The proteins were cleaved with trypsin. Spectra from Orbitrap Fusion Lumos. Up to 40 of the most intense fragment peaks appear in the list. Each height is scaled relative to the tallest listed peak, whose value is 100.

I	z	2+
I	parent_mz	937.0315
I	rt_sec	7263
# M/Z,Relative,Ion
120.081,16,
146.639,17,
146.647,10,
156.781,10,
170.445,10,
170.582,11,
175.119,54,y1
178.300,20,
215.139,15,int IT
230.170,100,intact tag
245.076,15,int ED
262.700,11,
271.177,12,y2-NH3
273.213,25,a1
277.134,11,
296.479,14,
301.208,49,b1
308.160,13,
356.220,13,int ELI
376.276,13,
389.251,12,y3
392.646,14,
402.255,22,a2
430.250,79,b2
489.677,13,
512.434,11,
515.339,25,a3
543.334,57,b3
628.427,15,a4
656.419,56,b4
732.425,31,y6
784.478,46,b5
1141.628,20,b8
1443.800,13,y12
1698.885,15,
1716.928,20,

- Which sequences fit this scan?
  1. [+229.1629]-AELIQLEDEITTLR (prob. 99%)

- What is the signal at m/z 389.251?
  The peak at m/z 389.251 is assigned to y3, which represents the last 3 residues (TLR), charge 1+.

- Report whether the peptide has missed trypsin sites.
  No missed cleavages.

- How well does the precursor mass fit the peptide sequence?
  The error is +4.1 ppm relative to the theoretical m/z of 937.0276.